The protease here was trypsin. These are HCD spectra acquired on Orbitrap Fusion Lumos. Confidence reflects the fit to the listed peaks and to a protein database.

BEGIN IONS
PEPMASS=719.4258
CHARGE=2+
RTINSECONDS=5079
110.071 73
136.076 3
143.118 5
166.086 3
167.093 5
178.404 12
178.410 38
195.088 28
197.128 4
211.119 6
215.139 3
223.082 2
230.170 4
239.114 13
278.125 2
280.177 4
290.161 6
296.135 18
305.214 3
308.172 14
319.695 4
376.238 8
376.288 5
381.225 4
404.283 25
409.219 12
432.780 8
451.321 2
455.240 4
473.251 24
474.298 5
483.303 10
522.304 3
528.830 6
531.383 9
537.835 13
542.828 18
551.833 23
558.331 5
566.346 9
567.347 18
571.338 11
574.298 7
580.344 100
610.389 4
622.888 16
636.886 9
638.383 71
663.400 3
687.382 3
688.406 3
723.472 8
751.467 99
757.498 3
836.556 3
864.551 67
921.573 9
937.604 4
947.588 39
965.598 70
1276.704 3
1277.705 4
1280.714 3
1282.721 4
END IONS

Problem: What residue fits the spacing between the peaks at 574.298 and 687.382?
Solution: Difference 113.084, in line with leucine or isoleucine (L/I) (residue mass 113.084).

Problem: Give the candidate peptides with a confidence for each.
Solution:
1. [+304.2071]-VYAILTHGIF - 99%

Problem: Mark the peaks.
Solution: {"110.071": "immonium H", "136.076": "immonium Y", "166.086": "y1", "167.093": "internal HG-CO", "195.088": "internal HG", "197.128": "internal LT-H2O", "211.119": "internal TH-CO", "215.139": "internal LT", "239.114": "internal TH", "278.125": "internal THG-H2O", "296.135": "internal THG", "305.214": "whole tag", "308.172": "internal HGI", "376.288": "a1", "404.283": "b1", "409.219": "internal LTHG", "455.240": "y4-H2O", "473.251": "y4", "542.828": "b7-H2O++", "551.833": "b7++", "567.347": "b2", "571.338": "b8-H2O++", "574.298": "y5", "580.344": "b8++", "610.389": "a3", "636.886": "b9++", "638.383": "b3", "687.382": "y6", "723.472": "a4", "751.467": "b4", "836.556": "a5", "864.551": "b5", "937.604": "a6", "947.588": "b6-H2O", "965.598": "b6"}

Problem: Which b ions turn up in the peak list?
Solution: b1, b2, b3, b4, b5, b6, b7, b8 and b9.